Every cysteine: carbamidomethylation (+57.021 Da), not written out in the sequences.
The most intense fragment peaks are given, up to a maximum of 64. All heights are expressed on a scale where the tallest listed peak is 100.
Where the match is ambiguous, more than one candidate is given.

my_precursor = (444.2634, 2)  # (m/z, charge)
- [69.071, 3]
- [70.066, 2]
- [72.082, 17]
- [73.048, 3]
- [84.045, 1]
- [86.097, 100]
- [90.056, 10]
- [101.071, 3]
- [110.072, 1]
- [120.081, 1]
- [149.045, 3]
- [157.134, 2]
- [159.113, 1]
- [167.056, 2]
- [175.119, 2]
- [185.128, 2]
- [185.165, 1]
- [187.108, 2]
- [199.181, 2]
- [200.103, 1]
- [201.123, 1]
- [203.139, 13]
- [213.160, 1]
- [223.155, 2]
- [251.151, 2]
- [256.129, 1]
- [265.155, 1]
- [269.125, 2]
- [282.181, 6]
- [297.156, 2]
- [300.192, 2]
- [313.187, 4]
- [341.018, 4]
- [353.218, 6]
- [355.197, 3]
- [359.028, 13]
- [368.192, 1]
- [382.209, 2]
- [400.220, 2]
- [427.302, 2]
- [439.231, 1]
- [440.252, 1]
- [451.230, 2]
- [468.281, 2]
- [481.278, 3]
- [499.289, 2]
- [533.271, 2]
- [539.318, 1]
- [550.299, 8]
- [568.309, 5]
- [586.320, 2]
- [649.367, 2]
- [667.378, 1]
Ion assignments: 72.082 is immonium V, 84.045 is immonium Q-NH3, 86.097 is immonium L/I, 90.056 is y1, 101.071 is immonium Q, 157.134 is a2, 159.113 is SV-CO internal, 185.128 is b2, 185.165 is VI-CO internal, 187.108 is SV internal, 200.103 is AQ internal, 203.139 is y2, 213.160 is VI internal, 282.181 is SVI-H2O internal, 300.192 is SVI internal, 313.187 is b3, 382.209 is b4-H2O, 400.220 is b4, 481.278 is b5-H2O, 499.289 is b5, 568.309 is b6-H2O, 586.320 is b6, 667.378 is b7-H2O
Rank 1: LAQSVSVIA
Est. probability: 99%
Theoretical neutral mass: 886.5124 Da
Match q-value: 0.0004
Stretches of unproven order: L1-A2

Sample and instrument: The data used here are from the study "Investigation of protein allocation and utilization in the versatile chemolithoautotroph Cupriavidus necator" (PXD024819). The specimen is from Cupriavidus necator H16. Bead-beating lysis in urea/TEAB, DTT reduction, chloroacetamide alkylation, Lys-C and trypsin digestion, SPE cleanup; nanoLC C18 (50 cm) 90 min gradient on Q Exactive HF, data-dependent top-8 acquisition, label-free. Sample details: strain: H16 (DSM 428); genome: GCA_000009285.2; material: whole cells; setting: chemostat steady state; medium: minimal medium, ammonium limitation (fructose carbon source); dilution rate: 0.20 per hour. The sample was digested using trypsin. These are HCD spectra acquired on Q Exactive HF.